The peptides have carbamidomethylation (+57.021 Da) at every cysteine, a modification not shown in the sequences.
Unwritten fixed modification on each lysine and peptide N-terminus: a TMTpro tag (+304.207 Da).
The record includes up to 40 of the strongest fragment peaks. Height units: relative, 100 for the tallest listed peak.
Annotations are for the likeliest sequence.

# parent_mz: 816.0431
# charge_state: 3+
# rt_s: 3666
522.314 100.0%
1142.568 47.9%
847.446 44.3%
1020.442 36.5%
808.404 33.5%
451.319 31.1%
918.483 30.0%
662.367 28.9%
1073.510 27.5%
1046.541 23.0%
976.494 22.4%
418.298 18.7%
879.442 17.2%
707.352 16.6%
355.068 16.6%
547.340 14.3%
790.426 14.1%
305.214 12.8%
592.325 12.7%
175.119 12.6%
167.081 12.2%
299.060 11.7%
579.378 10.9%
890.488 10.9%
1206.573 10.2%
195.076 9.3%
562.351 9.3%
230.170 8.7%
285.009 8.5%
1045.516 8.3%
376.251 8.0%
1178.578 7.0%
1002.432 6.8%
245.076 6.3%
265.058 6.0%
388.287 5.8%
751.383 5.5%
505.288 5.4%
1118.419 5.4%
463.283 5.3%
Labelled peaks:
175.119	y1 +R
522.314	y4 +PLH
751.383	y7 +GGD
808.404	y8 +G
879.442	y9 +A
976.494	y10 +P
418.298	b1 +L
547.340	b2 +E
662.367	b3 +D
790.426	b4 +Q
847.446	b5 +G
918.483	b6 +A
1046.541	b7 +Q
1206.573	b8 +C
505.288	y4-NH3
1045.516	y11-H3PO4
1142.568	y12-H3PO4
890.488	a6
1178.578	a8
245.076	internal-ED
265.058	internal-PS[Phospho]
305.214	whole tag
Top hit: LEDQGAQCPS[Phospho]PAGGGDPLHR
Estimated probability: 99%
Molecular formula: C92[13C]7H158N29[15N]2O37PS | Calculated mass: 2445.1069 Da | Share of listed intensity explained: 66% | Bonds covered: 14 of 19 | Source protein: Polycystin-2 (Pkd2, O35245) | Residues: 155-174 | Taxon: Mus musculus

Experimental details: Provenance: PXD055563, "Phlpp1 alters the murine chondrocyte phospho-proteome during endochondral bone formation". The sample was taken from Mus musculus. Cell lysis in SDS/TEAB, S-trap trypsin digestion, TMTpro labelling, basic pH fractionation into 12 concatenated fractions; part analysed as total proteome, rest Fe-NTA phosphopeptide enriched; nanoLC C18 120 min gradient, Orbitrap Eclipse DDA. Experimental condition: material: chondrocytes; extract: phosphopeptide enriched (Fe-NTA); fraction: 08. Proteins were subjected to digestion with trypsin.